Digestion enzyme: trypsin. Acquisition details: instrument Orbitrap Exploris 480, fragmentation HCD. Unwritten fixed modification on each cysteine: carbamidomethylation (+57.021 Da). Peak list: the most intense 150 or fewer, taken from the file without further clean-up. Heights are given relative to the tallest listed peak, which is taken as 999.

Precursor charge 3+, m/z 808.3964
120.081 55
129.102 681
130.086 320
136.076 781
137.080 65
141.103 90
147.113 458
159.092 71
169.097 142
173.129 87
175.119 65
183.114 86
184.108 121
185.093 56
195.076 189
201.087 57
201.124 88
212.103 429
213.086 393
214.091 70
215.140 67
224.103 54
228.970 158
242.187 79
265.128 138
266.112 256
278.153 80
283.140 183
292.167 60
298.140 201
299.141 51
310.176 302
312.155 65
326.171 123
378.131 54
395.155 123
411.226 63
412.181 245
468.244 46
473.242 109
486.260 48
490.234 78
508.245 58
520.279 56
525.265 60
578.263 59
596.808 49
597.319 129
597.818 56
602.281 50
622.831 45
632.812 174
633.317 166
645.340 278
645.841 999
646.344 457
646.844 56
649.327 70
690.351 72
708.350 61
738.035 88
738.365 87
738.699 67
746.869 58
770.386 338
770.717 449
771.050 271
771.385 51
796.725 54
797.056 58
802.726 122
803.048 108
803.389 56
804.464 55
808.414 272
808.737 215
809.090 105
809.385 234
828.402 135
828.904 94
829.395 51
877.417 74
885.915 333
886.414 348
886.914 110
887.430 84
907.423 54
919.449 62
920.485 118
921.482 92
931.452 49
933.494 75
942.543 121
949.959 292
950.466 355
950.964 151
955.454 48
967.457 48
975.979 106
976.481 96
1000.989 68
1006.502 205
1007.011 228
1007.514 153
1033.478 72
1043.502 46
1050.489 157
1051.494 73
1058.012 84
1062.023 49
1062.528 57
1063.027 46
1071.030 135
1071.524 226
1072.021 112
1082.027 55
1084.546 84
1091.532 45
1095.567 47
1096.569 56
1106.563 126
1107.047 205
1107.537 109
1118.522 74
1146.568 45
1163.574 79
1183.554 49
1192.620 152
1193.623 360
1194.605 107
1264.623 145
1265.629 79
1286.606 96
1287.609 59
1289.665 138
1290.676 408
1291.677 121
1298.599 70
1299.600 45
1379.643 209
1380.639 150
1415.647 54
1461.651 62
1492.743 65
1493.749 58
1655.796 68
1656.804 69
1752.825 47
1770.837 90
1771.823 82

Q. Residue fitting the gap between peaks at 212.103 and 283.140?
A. The two peaks differ by 71.037; this matches alanine (A), residue mass 71.037.

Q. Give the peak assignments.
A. 147.11 y1 +K, 310.18 y2 +Y, 473.24 y3 +Y, 602.28 y4 +E, 887.43 y6 +RE, 1050.49 y7 +Y, 1163.57 y8 +L, 1264.62 y9 +T, 632.81 y9²⁺, 1379.64 y10 +D, 1492.74 y11 +I, 746.87 y11²⁺, 1655.80 y12 +Y, 828.40 y12²⁺, 1770.84 y13 +D, 885.92 y13²⁺, 949.96 y14²⁺ +K, 1006.50 y15²⁺ +L, 1071.03 y16²⁺ +E, 738.04 y17³⁺ +A, 770.39 y18³⁺ +P, 212.10 b2 +NP, 283.14 b3 +A, 412.18 b4 +E, 525.27 b5 +L, 931.45 b8 +KDY, 975.98 b16²⁺, 129.10 y1-H2O, 130.09 y1-NH3, 292.17 y2-H2O, 1033.48 y7-NH3, 1752.83 y13-H2O, 1062.02 y16-H2O²⁺, 195.08 b2-NH3, 265.13 b3-H2O, 266.11 b3-NH3, 395.16 b4-NH3, 508.25 b5-NH3, 967.46 b16-NH3²⁺, 184.11 a2, 802.73 prec-NH3³⁺, 141.10 internal PA-CO, 169.10 internal PA, 201.09 internal AE, 215.14 internal TL, 242.19 internal LK, 298.14 internal PAE, 411.23 internal PAEL, 486.26 internal ELKD, 520.28 internal LKDY, 136.08 imm. Y, 137.08 imm. Y M+1, 299.14 internal PAE M+1, 633.32 y9²⁺ M+1, 738.37 y17³⁺ M+1, 738.70 y17³⁺ M+2, 770.72 y18³⁺ M+1, 771.05 y18³⁺ M+2, 771.39 y18³⁺ M+3, 828.90 y12²⁺ M+1, 886.41 y13²⁺ M+1, 886.91 y13²⁺ M+2, 950.47 y14²⁺ M+1, 950.96 y14²⁺ M+2, 976.48 b16²⁺ M+1, 1007.01 y15²⁺ M+1, 1007.51 y15²⁺ M+2, 1051.49 y7 M+1, 1062.53 y16-H2O²⁺ M+1, 1063.03 y16-H2O²⁺ M+2, 1071.52 y16²⁺ M+1, 1072.02 y16²⁺ M+2, 1265.63 y9 M+1, 1380.64 y10 M+1, 1493.75 y11 M+1, 1656.80 y12 M+1

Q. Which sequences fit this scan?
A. NPAELKDYIDTLYREEYYK (very strong, 99%)